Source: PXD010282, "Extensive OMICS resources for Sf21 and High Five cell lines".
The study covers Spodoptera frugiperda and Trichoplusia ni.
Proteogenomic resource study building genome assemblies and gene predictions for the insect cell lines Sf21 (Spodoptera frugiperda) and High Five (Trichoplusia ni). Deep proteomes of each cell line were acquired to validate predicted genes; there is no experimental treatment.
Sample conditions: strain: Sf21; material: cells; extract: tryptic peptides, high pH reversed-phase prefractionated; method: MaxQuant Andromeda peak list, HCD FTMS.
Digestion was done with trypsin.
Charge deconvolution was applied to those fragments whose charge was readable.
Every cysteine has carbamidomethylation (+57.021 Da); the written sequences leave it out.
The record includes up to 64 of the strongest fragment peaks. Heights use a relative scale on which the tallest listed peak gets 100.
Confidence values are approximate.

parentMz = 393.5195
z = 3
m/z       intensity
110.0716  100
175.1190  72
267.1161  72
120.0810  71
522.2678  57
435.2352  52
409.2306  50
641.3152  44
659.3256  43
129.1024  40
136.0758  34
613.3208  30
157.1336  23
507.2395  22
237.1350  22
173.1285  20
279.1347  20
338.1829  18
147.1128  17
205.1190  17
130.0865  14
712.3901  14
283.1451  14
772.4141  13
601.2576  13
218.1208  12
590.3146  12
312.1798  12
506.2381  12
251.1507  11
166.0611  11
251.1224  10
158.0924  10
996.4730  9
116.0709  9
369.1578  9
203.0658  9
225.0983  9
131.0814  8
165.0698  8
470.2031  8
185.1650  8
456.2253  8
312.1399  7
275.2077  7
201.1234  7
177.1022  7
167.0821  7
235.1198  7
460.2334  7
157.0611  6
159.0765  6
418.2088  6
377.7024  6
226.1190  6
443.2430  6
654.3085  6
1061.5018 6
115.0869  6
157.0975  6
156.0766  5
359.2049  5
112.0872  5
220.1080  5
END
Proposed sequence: MQM(+15.99)LHSPYR
Confidence: favoured
Alternative assignments: M(+15.99)QMLHSPYR (outside chance)
Observed mass: 1177.537 Da
Fragment matches, assuming the first: 110.0716 is immonium H | 175.1190 is y1 | 522.2678 is y4 | 435.2352 is y3 | 641.3152 is y5-H2O | 659.3256 is y5 | 136.0758 is immonium Y | 338.1829 is y2 | 772.4141 is y6 | 218.1208 is y3^2+ | 158.0924 is y1-NH3 | 456.2253 is b4-CH4SO | 418.2088 is y3-NH3 | 377.7024 is y6-H2O^2+ | 112.0872 is immonium R-NH3